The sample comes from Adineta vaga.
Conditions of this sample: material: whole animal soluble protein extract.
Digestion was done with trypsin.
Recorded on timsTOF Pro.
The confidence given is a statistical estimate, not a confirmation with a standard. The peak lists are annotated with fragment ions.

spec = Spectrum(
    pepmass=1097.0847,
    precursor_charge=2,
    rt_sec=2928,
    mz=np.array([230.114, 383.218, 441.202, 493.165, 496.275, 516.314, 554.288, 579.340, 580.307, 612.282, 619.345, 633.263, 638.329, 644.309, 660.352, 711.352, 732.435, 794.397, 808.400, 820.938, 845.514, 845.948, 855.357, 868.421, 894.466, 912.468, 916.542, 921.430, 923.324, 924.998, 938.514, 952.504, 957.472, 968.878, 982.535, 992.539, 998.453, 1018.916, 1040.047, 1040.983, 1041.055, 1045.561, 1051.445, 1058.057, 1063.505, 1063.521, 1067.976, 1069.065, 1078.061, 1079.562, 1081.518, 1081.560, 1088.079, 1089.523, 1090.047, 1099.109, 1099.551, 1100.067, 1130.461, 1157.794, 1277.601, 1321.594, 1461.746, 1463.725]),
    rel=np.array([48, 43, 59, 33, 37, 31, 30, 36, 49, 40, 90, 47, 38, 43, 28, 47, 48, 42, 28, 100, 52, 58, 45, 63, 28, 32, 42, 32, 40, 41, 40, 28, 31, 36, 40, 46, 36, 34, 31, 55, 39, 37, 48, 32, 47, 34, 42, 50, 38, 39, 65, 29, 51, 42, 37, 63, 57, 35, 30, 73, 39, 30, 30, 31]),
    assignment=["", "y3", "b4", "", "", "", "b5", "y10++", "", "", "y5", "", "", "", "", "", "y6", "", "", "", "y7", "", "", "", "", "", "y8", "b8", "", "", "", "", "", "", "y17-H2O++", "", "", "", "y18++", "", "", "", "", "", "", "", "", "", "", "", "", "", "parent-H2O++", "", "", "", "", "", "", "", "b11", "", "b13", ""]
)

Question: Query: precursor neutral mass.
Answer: Evaluating 2 × (m/z − 1.00728) gives 2192.155 Da.

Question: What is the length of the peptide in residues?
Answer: Number of residues: 19.

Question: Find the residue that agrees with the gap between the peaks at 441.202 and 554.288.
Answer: Taking the difference yields 113.086, in agreement with leucine or isoleucine (L/I), residue mass 113.084.

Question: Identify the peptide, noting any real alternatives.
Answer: NPTQLTHEDLQALLVHAHR
Estimated probability: 98%

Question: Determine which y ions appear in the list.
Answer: y3, y5, y6, y7, y8, y10 and y18.

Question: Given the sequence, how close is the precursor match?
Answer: Theoretical m/z 1097.0798; mass error +4.5 ppm.

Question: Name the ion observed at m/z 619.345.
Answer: At m/z 619.345 the ion is y5, which denotes the last 5 residues (VHAHR), charge 1+.

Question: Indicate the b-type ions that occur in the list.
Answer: b4, b5, b8, b11 and b13.